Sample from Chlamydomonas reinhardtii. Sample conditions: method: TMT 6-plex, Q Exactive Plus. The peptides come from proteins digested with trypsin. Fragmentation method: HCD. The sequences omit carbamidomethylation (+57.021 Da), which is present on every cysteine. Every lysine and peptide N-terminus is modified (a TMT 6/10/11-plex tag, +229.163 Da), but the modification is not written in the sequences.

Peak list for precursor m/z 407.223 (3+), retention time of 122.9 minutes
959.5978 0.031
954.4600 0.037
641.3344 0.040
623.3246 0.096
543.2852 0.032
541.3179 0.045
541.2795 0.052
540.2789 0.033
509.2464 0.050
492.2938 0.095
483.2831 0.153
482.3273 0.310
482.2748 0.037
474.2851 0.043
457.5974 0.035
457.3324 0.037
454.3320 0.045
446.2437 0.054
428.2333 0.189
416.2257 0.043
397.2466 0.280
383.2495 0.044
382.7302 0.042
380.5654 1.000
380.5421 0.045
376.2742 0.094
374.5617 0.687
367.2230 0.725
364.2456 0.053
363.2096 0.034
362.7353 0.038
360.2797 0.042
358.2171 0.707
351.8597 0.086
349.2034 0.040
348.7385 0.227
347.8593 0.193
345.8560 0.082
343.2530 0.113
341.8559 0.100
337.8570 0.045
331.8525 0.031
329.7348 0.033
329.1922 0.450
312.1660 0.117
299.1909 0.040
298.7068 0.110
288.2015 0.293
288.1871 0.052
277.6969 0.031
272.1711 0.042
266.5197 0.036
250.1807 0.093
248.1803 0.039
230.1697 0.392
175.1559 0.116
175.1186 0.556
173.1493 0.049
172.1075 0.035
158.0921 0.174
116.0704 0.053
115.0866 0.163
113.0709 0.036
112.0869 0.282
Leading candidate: LRPQS(ph)PGR 98%
Formula: C46[13C]4H88N16[15N]O16P
Calculated mass: 1218.6437 Da
Explained intensity: 40%
Bond coverage: 6 of 7
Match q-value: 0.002
Protein match: Uncharacterized protein (CHLRE_03g205000v5, A0A2K3DZ62)
Position in protein: 574-581
Taxon: Chlamydomonas reinhardtii
Observed mass: 1218.647 Da
Labelled peaks:
m/z 112.0869: R-NH3 immonium
m/z 158.0921: y(1)-NH3
m/z 175.1186: y(1)
m/z 230.1697: cleaved tag
m/z 250.1807: b(2)(2+)
m/z 298.7068: b(3)(2+)
m/z 312.1660: y(3)-NH3
m/z 329.1922: y(3)
m/z 343.2530: b(1)
m/z 362.7353: b(4)(2+)
m/z 374.5617: p-H3PO4(3+)
m/z 397.2466: b(5)-H3PO4(2+)
m/z 474.2851: b(7)-H3PO4(2+)
m/z 482.3273: b(2)-NH3
m/z 623.3246: y(6)-H3PO4